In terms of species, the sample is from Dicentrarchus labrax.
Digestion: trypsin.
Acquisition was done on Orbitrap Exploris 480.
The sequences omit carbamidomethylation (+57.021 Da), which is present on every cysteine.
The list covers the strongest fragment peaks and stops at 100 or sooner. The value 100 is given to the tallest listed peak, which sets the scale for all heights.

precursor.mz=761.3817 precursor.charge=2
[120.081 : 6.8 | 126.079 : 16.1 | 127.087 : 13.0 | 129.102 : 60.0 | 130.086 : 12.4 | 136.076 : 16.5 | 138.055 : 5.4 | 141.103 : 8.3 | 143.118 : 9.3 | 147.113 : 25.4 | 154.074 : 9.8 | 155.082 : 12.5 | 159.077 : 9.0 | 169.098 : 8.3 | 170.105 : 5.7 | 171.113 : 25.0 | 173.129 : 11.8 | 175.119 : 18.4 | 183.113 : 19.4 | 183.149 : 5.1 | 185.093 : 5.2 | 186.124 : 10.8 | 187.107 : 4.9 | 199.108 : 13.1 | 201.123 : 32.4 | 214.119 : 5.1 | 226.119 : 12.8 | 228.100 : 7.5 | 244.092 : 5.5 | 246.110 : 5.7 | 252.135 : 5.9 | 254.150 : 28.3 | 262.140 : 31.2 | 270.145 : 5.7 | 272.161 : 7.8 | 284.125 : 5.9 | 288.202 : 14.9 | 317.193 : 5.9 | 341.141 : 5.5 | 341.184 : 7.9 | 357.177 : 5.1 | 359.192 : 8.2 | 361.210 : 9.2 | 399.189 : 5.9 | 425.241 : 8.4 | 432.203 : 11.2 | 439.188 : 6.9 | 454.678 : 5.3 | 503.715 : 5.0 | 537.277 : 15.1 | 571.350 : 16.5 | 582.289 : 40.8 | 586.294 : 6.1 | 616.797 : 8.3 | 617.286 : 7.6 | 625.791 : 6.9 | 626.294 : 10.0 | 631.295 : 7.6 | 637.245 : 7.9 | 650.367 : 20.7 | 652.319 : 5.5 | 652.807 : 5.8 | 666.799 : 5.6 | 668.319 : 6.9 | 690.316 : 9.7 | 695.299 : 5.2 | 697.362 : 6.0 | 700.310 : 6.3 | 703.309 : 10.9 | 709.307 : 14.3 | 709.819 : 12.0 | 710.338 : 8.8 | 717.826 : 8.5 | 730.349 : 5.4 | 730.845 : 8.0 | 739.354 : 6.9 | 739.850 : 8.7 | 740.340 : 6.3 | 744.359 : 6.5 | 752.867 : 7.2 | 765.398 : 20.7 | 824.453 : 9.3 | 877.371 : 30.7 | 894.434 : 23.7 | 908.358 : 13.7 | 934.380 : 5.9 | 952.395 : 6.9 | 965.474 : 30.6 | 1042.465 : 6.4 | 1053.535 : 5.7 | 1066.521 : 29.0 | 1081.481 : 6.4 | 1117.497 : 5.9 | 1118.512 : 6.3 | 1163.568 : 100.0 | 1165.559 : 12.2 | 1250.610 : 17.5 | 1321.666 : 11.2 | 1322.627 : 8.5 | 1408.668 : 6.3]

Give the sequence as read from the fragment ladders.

Precursor m/z 761.3817, charge 2+, neutral mass 1520.749 Da.

y ladder, read from the C-terminal end, beginning with water plus a proton (19.018):
y1 175.119: +156.101 = R
y3 317.193: +142.074 = tentatively A + A
y5 537.277: +220.084 = a gap (could be G + Y, in either order)
y6 650.367: +113.090 = L/I
y7 765.398: +115.031 = D
y8 894.434: +129.036 = E
y9 965.474: +71.040 = A
y10 1066.521: +101.047 = T
y11 1163.568: +97.047 = P
y12 1250.610: +87.042 = S
y14 1408.668: +158.058 = a gap (could be A + S, or G + T, in either order)
Difference between MH+ and the last y ion: 113.09 = L/I

b ions in order from the N-terminus, measured from a proton (1.007):
b2 201.123: +200.116 = a gap (could be L/I + S, or T + V, in either order)
b3 272.161: +71.038 = A
b4 359.192: +87.031 = S

Across the two ladders, b 201.123 to the complement of y 1408.668: 87.03 = S

Partial sequence: LSASPTAEDL<gap 220.084><gap 142.074>R. Mass does not tell L from I, so L stands for either.

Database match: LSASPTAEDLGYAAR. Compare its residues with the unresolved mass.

Gap 220.084 -> GY (220.085)
Gap 142.074 -> AA (142.074)
Calculated mass 1520.747 Da; observed 1520.749 Da.

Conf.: 0.99
Labelled peaks:
imm Y	136.08
int LG-CO	143.12
int SA	159.08
int LG	171.11
a2	173.13
y1	175.12
b2-H2O	183.11
int SP	185.09
int PT	199.11
b2	201.12
int SAS-H2O	228.10
int SAS	246.11
int PTA-H2O	252.14
b3-H2O	254.15
int PTA	270.15
b3	272.16
y3	317.19
b4-H2O	341.18
int ASPT	357.18
b4	359.19
int PTAE	399.19
y5	537.28
y11++	582.29
y12-H2O++	616.80
y12-NH3++	617.29
y6	650.37
y13-H2O++	652.32
y13-NH3++	652.81
b8-H2O	739.35
parent-NH3++	752.87
y7	765.40
y8	894.43
y9	965.47
y10	1066.52
y11	1163.57
y12	1250.61
y14	1408.67